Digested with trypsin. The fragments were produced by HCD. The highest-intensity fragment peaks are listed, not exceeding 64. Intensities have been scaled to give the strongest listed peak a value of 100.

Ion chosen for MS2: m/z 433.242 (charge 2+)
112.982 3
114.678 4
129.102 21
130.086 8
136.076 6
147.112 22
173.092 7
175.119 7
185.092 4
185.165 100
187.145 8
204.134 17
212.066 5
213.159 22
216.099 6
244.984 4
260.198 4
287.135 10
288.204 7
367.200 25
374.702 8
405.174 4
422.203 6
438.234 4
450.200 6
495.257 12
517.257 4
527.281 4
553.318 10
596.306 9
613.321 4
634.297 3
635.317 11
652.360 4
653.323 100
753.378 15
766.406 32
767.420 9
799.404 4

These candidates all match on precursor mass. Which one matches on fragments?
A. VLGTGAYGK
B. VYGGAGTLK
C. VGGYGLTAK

A, i.e. VLGTGAYGK.

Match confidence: almost certain, 99%
Peak labels: 147.112 (y(1)); 204.134 (y(2)); 367.200 (y(3)); 438.234 (y(4)); 495.257 (y(5)); 596.306 (y(6)); 653.323 (y(7)); 766.406 (y(8)); 213.159 (b(2)); 129.102 (y(1)-H2O); 130.086 (y(1)-NH3); 635.317 (y(7)-H2O); 374.702 (y(8)-H2O^2); 185.165 (a(2)); 216.099 (int(GTG)); 287.135 (int(GTGA)); 136.076 (Imm-Y)